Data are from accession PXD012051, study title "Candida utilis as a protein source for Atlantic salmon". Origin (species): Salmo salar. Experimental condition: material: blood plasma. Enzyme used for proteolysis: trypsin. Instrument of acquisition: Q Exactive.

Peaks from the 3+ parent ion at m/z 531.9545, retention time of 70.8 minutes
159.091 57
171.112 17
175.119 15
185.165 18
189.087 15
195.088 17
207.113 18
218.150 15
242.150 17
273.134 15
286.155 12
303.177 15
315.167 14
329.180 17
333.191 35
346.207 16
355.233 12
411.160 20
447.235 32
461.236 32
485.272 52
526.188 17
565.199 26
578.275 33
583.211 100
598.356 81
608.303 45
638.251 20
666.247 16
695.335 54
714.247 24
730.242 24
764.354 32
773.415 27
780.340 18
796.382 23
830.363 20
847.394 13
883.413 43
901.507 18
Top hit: DKAVAILSTSFDQAK
Confidence: 99%
Elemental formula: C70H116N18O24
Monoisotopic mass: 1592.8410 Da
Error: +0.4 ppm
Explained intensity: 38%
Source protein: Apolipoprotein B-100 (LOC106571178, A0A1S3M854)
Protein positions: 2710-2724
Species: Salmo salar
Neutral mass: 1592.842 Da
Ions assigned:
218.150 → y2
242.150 → AVA internal
315.167 → b3
329.180 → y3-NH3
346.207 → y3
355.233 → AVAI internal
461.236 → y4
485.272 → b5
598.356 → b6
608.303 → y5
695.335 → y6
796.382 → y7
883.413 → y8